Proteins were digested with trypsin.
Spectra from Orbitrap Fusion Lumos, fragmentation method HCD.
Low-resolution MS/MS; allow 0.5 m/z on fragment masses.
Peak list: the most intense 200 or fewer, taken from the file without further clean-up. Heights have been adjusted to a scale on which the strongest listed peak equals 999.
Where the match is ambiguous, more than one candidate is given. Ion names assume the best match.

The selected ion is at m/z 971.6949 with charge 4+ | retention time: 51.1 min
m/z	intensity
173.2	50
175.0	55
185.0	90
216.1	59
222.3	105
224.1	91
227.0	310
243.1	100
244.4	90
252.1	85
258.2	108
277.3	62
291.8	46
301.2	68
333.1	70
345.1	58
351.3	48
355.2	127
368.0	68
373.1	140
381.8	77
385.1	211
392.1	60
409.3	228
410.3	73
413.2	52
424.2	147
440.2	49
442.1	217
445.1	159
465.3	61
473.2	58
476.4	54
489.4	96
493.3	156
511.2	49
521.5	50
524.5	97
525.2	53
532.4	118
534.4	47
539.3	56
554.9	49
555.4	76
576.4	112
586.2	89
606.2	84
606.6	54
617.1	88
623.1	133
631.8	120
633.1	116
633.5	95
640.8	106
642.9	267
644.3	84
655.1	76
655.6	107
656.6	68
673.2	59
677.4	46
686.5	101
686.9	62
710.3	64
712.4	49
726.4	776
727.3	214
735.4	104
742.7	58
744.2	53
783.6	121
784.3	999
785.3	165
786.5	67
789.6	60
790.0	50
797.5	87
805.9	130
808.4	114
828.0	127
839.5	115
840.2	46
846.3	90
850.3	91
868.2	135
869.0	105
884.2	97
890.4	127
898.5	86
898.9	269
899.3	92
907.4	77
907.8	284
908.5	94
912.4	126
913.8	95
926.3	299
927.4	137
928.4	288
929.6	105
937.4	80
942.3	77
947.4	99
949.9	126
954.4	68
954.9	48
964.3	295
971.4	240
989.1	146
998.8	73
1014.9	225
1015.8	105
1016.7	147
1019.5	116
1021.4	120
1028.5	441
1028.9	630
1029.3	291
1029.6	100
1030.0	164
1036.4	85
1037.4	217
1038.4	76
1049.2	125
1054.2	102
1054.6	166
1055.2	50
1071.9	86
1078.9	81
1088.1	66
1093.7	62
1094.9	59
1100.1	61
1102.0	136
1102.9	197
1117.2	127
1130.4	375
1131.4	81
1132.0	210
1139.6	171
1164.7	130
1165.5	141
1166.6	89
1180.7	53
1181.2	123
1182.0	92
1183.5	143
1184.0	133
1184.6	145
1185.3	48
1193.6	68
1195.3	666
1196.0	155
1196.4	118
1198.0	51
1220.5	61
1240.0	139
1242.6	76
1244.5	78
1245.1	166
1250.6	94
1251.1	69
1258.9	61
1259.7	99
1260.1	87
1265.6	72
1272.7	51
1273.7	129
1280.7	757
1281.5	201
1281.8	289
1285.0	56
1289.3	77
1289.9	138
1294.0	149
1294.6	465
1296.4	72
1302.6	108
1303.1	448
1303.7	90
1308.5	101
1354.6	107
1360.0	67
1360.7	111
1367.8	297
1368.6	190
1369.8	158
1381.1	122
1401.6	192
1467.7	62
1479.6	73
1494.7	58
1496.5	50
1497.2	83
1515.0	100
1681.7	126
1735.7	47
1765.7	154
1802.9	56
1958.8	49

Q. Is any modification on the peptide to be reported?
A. Nope.

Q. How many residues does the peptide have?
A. Length: 34 residues.

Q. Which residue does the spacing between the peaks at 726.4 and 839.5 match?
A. The gap amounts to 113.1; the matching residue is leucine or isoleucine (L/I) at residue mass 113.1.

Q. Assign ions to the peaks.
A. 409.3 y_3 +FSR; 726.4 y_6 +AMD; 839.5 y_7 +L; 926.3 y_8 +S; 1054.6 y_9 +Q; 1183.5 y_10 +E; 1280.7 y_11 +P; 1367.8 y_12 +S; 1681.7 y_15 +GQE; 1296.4 y_23^2+; 1360.7 y_24^2+ +E; 345.1 b_3 +SRT; 173.2 b_3^2+; 784.3 b_7; 539.3 b_9^2+ +HR; 1164.7 b_10 +S; 964.3 b_17^2+; 1028.9 b_18^2+ +E; 1102.0 b_19^2+ +F; 1130.4 b_20^2+ +G; 1302.6 b_23^2+ +QES; 908.5 y_8-H2O; 1165.5 y_10-H2O; 227.0 b_2-NH3; 216.1 a_2; 1036.4 y_18^2+ or y_9-H2O; 410.3 y_3 iso1; 727.3 y_6 iso1; 785.3 b_7 iso1; 927.4 y_8 iso1; 1166.6 y_10-H2O iso1; 1368.6 y_12 iso1

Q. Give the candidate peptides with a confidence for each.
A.
1. SRTPVQDHRSEQSSMSIEFGQESPEQSLAMDFSR [99%]

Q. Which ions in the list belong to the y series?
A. y3, y6, y7, y8, y9, y10, y11, y12, y15, y23 and y24.

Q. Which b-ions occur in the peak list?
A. b3, b7, b9, b10, b17, b18, b19, b20 and b23.

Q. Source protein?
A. Microtubule-associated protein 1B (MAP1B, P46821), residues 1631 to 1664.